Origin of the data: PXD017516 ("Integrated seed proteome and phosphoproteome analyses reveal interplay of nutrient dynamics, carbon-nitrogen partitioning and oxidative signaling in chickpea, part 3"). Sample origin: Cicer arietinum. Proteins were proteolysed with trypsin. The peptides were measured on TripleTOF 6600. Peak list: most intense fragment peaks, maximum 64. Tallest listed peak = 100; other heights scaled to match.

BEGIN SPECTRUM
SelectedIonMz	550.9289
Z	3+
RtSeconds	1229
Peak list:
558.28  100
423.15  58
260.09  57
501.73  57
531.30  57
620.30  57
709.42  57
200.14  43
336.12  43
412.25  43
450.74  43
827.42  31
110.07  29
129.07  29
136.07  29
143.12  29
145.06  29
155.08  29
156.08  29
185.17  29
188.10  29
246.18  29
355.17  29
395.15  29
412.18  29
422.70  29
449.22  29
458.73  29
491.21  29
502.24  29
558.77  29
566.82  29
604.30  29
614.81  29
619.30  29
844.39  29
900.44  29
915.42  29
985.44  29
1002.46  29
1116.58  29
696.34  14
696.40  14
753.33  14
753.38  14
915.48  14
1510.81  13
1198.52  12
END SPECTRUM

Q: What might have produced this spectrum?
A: SGDYIISASHDQTTR
P(correct): 0.99

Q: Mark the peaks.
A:
immonium H: 110.07
immonium Y: 136.07
b3: 260.09
internal-GDY: 336.12
y7++: 422.70
b4: 423.15
y8-H2O++: 449.22
y9++: 501.73
y10++: 558.28
y11++: 614.81
y5: 620.30
y12++: 696.34
y7: 844.39
y8: 915.42
y9-NH3: 985.44
y9: 1002.46

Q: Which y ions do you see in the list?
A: y5, y7, y8, y9, y10, y11 and y12.

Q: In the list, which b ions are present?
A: b3 and b4.

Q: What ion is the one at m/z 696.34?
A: Identity of m/z 696.34: y12++ - the last 12 residues (YIISASHDQTTR), charge 2+.